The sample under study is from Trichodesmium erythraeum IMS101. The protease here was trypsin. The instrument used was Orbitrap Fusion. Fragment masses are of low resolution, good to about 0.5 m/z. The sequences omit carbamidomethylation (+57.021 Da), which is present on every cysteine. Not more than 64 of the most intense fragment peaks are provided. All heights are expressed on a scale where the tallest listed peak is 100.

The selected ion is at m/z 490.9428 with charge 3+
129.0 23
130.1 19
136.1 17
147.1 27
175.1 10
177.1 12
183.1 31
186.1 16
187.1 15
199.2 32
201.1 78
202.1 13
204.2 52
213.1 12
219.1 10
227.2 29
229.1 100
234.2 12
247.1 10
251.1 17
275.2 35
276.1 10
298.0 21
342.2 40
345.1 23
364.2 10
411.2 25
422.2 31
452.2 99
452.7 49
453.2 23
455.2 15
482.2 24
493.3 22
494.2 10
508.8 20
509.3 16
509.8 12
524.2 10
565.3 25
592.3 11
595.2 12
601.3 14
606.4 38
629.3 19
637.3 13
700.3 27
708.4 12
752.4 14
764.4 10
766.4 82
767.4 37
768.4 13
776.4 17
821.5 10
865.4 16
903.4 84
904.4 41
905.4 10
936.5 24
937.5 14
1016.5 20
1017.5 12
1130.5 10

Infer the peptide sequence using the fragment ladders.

The precursor has m/z 490.9428 and charge 3+, which gives a neutral mass of 1469.807 Da.

y ladder, read from the C-terminal end, beginning with water plus a proton (19.018):
y1 147.1: +128.1 = K/Q
y2 204.2: +57.1 = G
y3 275.2: +71.0 = A
y4 422.2: +147.0 = F
y5 493.3: +71.1 = A
y6 606.4: +113.1 = L/I
y7 766.4: +160.0 = C(+57.02)
y8 903.4: +137.0 = H
y9 1016.5: +113.1 = L/I
Intact peptide (MH+) less the final y ion: 454.3 = an unread stretch

Stepping through the b ions from the N-terminus, beginning from a proton (1.007):
b2 229.1: +228.1 = tentatively D + L/I, or E + V, or M + P, or N + N, order unknown
b3 342.2: +113.1 = L/I
b4 455.2: +113.0 = L/I
b(n) 865.4: +410.2 = an unread stretch

Putting the steps together: [228.1]LLLHCLAFAG(K/Q). This is not a full sequence. I and L are not distinguished.

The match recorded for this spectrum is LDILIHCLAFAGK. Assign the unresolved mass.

LD weighs 228.111, for the gap of 228.1.
Whole peptide: calculated 1469.806 Da, measured 1469.807.

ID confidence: 0.99
Peak assignments: {"b2": 229.1, "y8++": 452.2, "y8": 903.4, "y7": 766.4, "a2": 201.1, "y2": 204.2, "y8 isotope": 904.4, "b3": 342.2, "y6": 606.4, "y7 isotope": 767.4, "y3": 275.2, "y4": 422.2, "y1": 147.1, "y10++": 565.3, "y1-H2O": 129.0, "y5": 493.3, "y9++": 508.8, "y9": 1016.5, "y2-H2O": 186.1, "b7": 865.4, "b4": 455.2, "y9 isotope": 1017.5, "y5 isotope": 494.2}